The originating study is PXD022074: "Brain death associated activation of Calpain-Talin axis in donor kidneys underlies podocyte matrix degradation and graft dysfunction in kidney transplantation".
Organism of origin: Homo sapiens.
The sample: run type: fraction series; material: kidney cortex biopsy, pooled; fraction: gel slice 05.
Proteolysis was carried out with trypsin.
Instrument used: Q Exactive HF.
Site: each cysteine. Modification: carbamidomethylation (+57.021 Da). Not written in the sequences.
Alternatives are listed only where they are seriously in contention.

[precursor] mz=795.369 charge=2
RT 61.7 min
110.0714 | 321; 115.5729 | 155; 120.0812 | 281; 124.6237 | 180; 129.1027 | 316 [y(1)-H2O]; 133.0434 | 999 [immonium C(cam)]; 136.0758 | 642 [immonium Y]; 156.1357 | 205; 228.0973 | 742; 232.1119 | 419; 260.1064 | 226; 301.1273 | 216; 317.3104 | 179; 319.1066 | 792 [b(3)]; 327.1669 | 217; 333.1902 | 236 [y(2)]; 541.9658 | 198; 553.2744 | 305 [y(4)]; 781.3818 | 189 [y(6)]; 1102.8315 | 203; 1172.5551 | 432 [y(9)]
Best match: SACVYLDLDGYWK
How sure: 0.90
Mods: only the fixed ones; Theoretical neutral mass: 1588.7232 Da; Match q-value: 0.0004; From protein: Macrophage mannose receptor 1 (MRC1, P22897); Location: 1188-1200; Organism: Homo sapiens; Measured neutral mass: 1588.723 Da